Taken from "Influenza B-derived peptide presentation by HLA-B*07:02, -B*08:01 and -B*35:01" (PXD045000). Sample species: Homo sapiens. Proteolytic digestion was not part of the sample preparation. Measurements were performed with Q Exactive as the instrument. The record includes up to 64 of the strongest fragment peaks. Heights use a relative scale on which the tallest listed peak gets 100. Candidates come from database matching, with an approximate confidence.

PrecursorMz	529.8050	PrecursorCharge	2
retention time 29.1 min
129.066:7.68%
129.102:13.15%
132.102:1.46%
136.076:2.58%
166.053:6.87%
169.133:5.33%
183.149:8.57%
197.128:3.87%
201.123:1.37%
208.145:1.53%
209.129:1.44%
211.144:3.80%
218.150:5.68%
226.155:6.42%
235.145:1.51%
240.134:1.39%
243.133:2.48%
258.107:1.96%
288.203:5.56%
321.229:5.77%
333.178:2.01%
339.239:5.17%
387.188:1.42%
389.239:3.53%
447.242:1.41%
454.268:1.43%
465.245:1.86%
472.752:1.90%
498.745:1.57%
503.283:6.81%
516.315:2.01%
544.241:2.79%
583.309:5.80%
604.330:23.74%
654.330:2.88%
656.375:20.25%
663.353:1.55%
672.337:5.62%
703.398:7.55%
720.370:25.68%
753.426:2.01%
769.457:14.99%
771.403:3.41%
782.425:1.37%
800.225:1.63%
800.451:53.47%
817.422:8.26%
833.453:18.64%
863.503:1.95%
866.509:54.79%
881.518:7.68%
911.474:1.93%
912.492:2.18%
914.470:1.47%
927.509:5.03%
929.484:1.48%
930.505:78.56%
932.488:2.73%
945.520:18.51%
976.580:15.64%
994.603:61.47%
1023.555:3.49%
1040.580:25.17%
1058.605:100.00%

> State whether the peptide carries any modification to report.
Modified: yes (oxidation on M5).

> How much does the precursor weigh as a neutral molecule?
From (m/z − 1.00728) × 2 we get 1057.595 Da.

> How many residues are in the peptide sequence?
The peptide has 9 residues.

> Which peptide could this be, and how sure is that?
KPIGM(+15.99)IDRL 99%

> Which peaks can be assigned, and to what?
m/z 132.10: y1
m/z 208.15: b2-H2O
m/z 209.13: b2-NH3
m/z 226.16: b2
m/z 288.20: y2
m/z 321.23: b3-H2O
m/z 339.24: b3
m/z 516.32: y4
m/z 656.38: b6
m/z 663.35: y5
m/z 720.37: y6
m/z 769.46: y7-CH4SO
m/z 771.40: b7
m/z 833.45: y7
m/z 863.50: b8-CH4SO
m/z 866.51: y8-CH4SO
m/z 912.49: y8-H2O
m/z 927.51: b8
m/z 930.51: y8
m/z 1058.61: parent

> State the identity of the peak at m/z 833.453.
The peak at m/z 833.453 comes from y7, that is, the last 7 residues (IGMIDRL), charge 1+.

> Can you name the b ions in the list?
b2, b3, b6, b7 and b8.